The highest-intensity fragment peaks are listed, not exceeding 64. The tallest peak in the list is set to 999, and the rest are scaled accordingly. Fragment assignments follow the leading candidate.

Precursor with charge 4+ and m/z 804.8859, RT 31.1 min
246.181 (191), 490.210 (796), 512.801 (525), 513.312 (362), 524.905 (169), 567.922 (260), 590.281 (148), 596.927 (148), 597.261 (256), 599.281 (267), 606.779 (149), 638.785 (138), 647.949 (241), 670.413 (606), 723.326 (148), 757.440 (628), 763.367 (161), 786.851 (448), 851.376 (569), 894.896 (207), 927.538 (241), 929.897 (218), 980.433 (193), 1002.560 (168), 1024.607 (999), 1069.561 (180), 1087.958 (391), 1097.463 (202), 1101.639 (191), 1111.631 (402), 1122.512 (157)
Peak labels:
y2	246.181
y6	670.413
y7	757.440
y9	927.538
y10	1024.607
y10 2+	512.801
y11	1111.631
b4	490.210
b12 2+	638.785
b16 2+	786.851
b16 3+	524.905
b17 2+	851.376
b17 3+	567.922
b18 2+	894.896
b18 3+	596.927
b19-NH3 2+	929.897
b20-NH3 2+	980.433
b22-H2O 2+	1087.958
b18 3+ iso1	597.261
Top hit: MRSDPAHSAHEGPAGAESSTESPGLSPVLDVK
Chance of being right: 0.90
Elemental formula: C134H214N40O50S; Calculated monoisotopic mass: 3215.5153 Da; Precursor mass error: -0.3 ppm; Intensity explained: 76%; Cleavages seen: 11 of 31; Organism: Caulobacter vibrioides; Measured neutral mass: 3215.514 Da

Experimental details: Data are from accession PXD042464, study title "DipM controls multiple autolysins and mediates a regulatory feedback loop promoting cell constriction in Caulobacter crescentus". Source organism: Caulobacter vibrioides. The sample: strain: NA1000 derivative; material: cells; extract: anti-FLAG co-immunoprecipitation after formaldehyde crosslinking. The enzyme used for digestion was trypsin. The spectra come from Q Exactive Plus, and fragmentation was by HCD.